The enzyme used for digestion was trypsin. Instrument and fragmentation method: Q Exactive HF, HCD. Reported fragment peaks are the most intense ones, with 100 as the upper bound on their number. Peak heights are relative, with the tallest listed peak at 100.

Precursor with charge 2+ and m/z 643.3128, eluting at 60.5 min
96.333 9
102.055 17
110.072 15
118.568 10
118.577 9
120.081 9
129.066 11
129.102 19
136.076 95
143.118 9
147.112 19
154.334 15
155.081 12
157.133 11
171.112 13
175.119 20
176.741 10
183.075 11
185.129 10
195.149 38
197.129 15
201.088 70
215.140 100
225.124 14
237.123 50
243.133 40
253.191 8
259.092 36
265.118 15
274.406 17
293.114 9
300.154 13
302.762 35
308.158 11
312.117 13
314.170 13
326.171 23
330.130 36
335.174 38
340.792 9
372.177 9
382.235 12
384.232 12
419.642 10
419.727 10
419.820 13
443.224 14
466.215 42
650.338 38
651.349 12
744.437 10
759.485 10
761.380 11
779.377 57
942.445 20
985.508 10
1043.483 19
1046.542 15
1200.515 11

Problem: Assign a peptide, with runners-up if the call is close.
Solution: ELTYEAIMGMK
ID confidence: very strong

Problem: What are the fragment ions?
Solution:
ion	m/z
y1	147.112
y3	335.174
y4	466.215
y6	650.338
y7	779.377
y8	942.445
y9	1043.483
b2	243.133
y1-H2O	129.102
b2-H2O	225.124
b3-H2O	326.171
a1	102.055
a2	215.140
int AI-CO	157.133
int EA-H2O	183.075
int AI	185.129
int EA	201.088
int TY-CO	237.123
int TY	265.118
int YE	293.114
int EAI	314.170
immonium Y	136.076

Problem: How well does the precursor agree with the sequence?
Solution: From the calculated m/z, 643.3120, an error of +1.3 ppm follows.